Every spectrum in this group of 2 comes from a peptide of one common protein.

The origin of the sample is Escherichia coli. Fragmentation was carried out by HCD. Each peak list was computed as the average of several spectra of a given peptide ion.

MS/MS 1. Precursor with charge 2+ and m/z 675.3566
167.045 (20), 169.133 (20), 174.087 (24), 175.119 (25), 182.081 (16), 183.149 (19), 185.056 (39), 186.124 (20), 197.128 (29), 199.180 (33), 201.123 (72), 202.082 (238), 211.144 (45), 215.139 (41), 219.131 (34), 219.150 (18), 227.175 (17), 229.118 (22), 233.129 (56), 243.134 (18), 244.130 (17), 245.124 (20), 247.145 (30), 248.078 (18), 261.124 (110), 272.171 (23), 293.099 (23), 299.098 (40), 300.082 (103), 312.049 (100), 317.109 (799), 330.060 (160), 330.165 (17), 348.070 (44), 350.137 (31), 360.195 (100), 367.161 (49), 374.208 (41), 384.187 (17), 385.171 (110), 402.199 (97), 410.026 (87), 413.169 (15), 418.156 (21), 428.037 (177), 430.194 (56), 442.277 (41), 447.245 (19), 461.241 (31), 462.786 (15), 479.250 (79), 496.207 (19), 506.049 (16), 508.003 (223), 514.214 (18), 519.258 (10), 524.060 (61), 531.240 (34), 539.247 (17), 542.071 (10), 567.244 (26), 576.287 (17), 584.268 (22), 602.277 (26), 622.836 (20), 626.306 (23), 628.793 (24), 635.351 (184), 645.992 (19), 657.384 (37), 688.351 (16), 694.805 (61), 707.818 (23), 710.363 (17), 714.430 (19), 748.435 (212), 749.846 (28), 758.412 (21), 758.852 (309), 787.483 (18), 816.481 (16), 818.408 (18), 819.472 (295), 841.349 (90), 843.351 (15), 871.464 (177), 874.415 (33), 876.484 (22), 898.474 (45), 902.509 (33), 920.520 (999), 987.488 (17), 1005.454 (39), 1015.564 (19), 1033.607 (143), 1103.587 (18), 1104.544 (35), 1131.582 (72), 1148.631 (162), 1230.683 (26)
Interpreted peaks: 174.087: a2; 185.056: b2-17; 197.128: internal IT-18; 201.123: y2-18; 202.082: b2; 215.139: internal IT; 219.131: y2; 229.118: internal DI; 233.129: internal PY-28; 261.124: internal PY; 299.098: b3-18; 300.082: b3-17; 317.109: b3; 330.165: internal DIT; 374.208: internal PYL; 402.199: a4; 413.169: b4-17; 430.194: b4; 442.277: internal TALR; 461.241: y4-18; 479.250: y4; 514.214: b5-17; 531.240: b5; 584.268: b6-18; 602.277: b6; 622.836: b11^2+; 635.351: y5; 748.435: y6; 819.472: y7; 871.464: b8; 902.509: y8-18; 920.520: y8; 1033.607: y9; 1103.587: a10; 1131.582: b10; 1148.631: y10
Putative peptide: SNDITALRPYLS 99%

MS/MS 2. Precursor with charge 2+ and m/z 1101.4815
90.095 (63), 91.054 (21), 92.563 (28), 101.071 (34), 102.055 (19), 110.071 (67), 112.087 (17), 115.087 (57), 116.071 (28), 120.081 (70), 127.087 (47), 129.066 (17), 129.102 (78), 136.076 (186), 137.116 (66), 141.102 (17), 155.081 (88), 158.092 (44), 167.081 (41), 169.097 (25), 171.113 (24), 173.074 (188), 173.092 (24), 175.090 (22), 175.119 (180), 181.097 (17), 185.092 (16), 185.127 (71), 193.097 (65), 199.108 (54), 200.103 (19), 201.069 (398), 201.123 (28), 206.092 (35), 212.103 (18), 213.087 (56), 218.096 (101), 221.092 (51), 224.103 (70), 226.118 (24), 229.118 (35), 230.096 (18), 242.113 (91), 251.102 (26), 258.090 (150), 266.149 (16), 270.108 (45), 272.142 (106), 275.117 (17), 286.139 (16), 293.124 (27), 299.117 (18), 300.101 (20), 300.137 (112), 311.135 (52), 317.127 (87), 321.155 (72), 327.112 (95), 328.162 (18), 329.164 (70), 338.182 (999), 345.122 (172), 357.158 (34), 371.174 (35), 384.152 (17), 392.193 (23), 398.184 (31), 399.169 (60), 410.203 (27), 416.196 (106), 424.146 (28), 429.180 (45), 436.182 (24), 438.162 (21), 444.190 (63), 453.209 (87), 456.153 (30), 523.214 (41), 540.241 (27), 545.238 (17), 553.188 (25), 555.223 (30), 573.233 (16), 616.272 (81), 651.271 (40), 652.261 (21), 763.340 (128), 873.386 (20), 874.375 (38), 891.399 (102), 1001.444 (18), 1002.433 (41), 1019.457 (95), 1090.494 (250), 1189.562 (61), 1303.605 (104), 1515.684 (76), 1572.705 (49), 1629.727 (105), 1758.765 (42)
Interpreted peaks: 101.071: imm. Q; 102.055: imm. E; 112.087: imm. R-17; 120.081: imm. F; 127.087: internal GP-28; 136.076: imm. Y; 155.081: internal GP; 158.092: y1-17; 171.113: internal VA; 173.074: internal PC-28; 175.119: y1; 185.092: internal PD-28; 200.103: internal AQ; 201.069: internal PC; 201.123: internal VE-28; 212.103: internal GGP; 213.087: internal PD; 224.103: b3-18; 229.118: internal VE; 242.113: b3; 258.090: internal GPC; 270.108: internal GPD; 286.139: internal VEG; 300.137: internal PCV; 311.135: internal FY; 317.127: a4; 321.155: y2-17; 327.112: b4-18; 328.162: internal AQQ; 338.182: y2; 345.122: b4; 357.158: internal GPCV; 384.152: internal GPDN; 416.196: a5; 429.180: internal PCVE; 436.182: y3-17; 444.190: b5; 453.209: y3; 545.238: a6; 555.223: b6-18; 573.233: b6; 616.272: y4; 763.340: y5; 873.386: y6-18; 874.375: y6-17; 891.399: y6; 1001.444: y7-18; 1002.433: y7-17; 1019.457: y7; 1090.494: y8; 1189.562: y9; 1303.605: y10; 1515.684: y12; 1572.705: y13; 1629.727: y14; 1758.765: y15
Putative peptide: SGPCVEGGPDNVAQQFYDYR 99%

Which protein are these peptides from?
Uncharacterized lipoprotein YbjP (ybjP, P75818).

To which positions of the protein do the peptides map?
SGPCVEGGPDNVAQQFYDYR (33-52), SNDITALRPYLS (57-68).

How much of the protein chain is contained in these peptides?
Of the 171 residues in the protein, the peptides cover 32, or 19%.